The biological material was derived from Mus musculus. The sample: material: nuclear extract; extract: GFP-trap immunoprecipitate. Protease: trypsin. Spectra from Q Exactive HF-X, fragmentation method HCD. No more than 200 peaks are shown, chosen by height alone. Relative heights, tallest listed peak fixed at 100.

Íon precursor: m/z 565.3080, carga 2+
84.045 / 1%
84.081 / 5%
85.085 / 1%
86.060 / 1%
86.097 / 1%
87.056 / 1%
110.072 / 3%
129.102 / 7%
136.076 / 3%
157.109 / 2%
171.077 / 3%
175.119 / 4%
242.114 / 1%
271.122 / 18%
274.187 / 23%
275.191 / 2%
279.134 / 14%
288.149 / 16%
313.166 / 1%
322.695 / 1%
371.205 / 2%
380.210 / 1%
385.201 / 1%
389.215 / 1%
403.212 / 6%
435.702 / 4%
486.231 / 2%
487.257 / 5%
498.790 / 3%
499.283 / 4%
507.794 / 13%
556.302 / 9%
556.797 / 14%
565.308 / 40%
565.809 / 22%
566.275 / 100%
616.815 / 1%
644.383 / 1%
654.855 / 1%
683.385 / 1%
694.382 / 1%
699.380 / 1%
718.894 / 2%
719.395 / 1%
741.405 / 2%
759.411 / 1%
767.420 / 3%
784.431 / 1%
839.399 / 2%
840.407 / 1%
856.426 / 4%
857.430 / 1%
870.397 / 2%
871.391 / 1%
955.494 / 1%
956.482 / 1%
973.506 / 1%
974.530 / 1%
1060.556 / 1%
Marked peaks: 157.109 -> y1-H2O, 175.119 -> y1, 274.187 -> y2, 275.191 -> y2 iso1, 322.695 -> y5^2+, 371.205 -> b3, 380.210 -> y6^2+, 389.215 -> y3, 486.231 -> b4, 498.790 -> y8-H2O^2+, 499.283 -> y8-NH3^2+, 507.794 -> y8^2+, 556.302 -> precursor-H2O^2+, 556.797 -> precursor-NH3^2+, 565.308 -> precursor^2+, 565.809 -> precursor^2+ iso1, 644.383 -> y5, 741.405 -> b6, 759.411 -> y6, 839.399 -> b7-NH3, 840.407 -> b7-NH3 iso1, 856.426 -> b7, 857.430 -> b7 iso1, 955.494 -> b8
Candidate: DVRDVRDVR - 0.99
Mods: none
Elemental formula: C45H80N18O16
Calculated mass: 1128.6000 Da
Precursor error: +1.3 ppm
Protein: Zinc finger CCCH domain-containing protein 13 (Zc3h13, E9Q784)
Observed mass: 1128.601 Da